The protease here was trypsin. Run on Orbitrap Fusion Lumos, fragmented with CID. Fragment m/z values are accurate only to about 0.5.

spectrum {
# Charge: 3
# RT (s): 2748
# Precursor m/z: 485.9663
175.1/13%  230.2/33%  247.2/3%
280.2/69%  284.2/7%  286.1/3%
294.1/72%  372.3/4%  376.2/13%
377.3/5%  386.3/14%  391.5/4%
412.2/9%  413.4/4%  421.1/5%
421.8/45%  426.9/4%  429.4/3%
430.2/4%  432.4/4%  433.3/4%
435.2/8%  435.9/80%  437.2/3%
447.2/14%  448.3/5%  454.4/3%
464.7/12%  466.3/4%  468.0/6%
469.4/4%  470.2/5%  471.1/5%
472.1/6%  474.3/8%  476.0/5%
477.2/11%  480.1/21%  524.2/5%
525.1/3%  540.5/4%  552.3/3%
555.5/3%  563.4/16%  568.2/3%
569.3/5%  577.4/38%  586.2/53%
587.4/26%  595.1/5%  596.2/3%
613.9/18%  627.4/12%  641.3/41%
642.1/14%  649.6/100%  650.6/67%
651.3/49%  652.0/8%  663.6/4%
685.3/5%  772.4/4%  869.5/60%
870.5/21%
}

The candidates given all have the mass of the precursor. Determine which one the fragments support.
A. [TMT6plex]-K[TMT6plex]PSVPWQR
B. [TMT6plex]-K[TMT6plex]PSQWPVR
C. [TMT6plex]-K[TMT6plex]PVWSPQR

A

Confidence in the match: 99%
Fragment assignments:
m/z 175.1: y1
m/z 286.1: y2-17
m/z 294.1: y4^2 or b1^2
m/z 386.3: b3^2
m/z 435.2: y7^2
m/z 435.9: b4^2
m/z 480.1: precursor-18^3
m/z 577.4: b6^2
m/z 586.2: y4
m/z 641.3: b7^2
m/z 685.3: y5
m/z 772.4: y6
m/z 869.5: y7